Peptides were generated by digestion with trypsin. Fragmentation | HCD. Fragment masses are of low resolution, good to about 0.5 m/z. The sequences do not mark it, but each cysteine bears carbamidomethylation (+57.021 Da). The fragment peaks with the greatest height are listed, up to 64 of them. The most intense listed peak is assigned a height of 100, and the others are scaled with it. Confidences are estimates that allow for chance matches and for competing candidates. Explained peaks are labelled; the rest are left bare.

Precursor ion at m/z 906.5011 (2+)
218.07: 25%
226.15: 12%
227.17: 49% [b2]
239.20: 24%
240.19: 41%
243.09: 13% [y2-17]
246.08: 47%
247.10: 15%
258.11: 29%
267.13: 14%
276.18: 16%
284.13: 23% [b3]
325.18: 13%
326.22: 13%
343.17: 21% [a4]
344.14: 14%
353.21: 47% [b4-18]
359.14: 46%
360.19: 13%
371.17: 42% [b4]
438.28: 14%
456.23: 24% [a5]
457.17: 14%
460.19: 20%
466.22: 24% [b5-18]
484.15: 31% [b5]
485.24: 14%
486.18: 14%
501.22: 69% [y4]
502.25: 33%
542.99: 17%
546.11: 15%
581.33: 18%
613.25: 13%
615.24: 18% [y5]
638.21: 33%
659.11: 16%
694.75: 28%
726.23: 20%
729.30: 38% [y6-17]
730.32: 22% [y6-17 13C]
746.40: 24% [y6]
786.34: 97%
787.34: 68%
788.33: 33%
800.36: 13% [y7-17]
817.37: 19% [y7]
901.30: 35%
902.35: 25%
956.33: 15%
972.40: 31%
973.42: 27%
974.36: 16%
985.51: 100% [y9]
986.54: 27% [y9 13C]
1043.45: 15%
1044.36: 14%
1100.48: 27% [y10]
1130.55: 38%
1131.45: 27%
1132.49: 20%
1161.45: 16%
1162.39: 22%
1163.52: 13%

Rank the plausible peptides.
1) LLGSILDDPAAMNQLIK - firm